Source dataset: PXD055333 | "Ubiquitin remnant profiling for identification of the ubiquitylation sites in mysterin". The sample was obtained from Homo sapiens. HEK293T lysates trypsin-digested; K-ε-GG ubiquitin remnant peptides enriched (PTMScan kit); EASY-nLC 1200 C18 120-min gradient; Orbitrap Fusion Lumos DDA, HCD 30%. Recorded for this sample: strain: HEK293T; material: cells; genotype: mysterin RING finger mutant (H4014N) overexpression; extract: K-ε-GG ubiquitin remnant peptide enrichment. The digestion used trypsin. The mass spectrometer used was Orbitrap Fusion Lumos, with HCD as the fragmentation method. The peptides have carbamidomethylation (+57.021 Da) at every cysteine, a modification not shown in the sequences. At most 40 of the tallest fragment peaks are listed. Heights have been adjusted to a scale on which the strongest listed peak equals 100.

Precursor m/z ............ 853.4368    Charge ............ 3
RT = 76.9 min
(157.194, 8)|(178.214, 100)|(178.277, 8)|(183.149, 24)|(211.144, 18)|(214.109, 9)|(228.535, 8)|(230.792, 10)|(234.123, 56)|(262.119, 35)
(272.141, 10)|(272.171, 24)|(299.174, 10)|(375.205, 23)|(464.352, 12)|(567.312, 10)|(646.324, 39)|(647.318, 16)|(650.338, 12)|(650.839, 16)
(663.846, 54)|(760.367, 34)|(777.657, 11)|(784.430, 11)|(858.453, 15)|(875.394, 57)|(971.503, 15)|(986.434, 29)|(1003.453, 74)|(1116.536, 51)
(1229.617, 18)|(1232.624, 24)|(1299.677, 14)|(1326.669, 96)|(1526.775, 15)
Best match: NFLSK(gg)TVQAEPLIQDNPECLK (confidence 99%)
Modified residues: a diglycine remnant of ubiquitin on K5
Error: +1.5 ppm
Explained intensity: 69%
Backbone bonds with an ion: 10 of 20
Organism: Homo sapiens
Measured neutral mass: 2557.289 Da
Fragment annotation: 646.324 -> y5+, 760.367 -> y6+, 875.394 -> y7+, 1003.453 -> y8+, 1116.536 -> y9+, 1229.617 -> y10+, 1326.669 -> y11+, 663.846 -> y11++, 1526.775 -> y13+, 262.119 -> b2+, 375.205 -> b3+, 1232.624 -> b10+, 986.434 -> y8-NH3+, 234.123 -> a2+, 183.149 -> internal PL-CO, 211.144 -> internal PL, 299.174 -> internal VQA, 567.312 -> internal PLIQD